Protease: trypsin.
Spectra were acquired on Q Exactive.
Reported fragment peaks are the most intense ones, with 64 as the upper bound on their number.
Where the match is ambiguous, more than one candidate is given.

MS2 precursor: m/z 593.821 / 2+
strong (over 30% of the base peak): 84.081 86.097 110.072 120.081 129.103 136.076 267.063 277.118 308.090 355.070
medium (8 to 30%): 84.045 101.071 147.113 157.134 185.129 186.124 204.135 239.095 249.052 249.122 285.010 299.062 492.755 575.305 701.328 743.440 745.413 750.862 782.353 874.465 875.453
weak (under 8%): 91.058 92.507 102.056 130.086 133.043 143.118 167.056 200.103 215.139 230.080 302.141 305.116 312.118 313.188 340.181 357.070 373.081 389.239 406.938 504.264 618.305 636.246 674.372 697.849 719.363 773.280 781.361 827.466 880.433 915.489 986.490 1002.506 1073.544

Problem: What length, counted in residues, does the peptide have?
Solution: The peptide is 11 residues long.

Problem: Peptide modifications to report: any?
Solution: No modifications to list.

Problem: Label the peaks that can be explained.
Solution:
| m/z | ion |
|---|---|
| 147.113 | y1 +K |
| 389.239 | y3 +LE |
| 504.264 | y4 +D |
| 575.305 | y5 +A |
| 674.372 | y6 +V |
| 745.413 | y7 +A |
| 874.465 | y8 +E |
| 1002.506 | y9 +Q |
| 1073.544 | y10 +A |
| 185.129 | b2 +LA |
| 313.188 | b3 +Q |
| 129.103 | y1-H2O |
| 130.086 | y1-NH3 |
| 492.755 | y9-H2O^2 |
| 781.361 | b8-NH3 |
| 157.134 | a2 |
| 84.045 | imm(E-H2O) |
| 84.081 | imm(K-NH3) |
| 86.097 | imm(L/I) |
| 101.071 | imm(Q) |
| 102.056 | imm(E) |

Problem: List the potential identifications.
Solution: {"LAQEAVADLEK": "confident, 99%"}

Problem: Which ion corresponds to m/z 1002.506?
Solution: Ion y9 is the peak at m/z 1002.506: the last 9 residues (QEAVADLEK), charge 1+.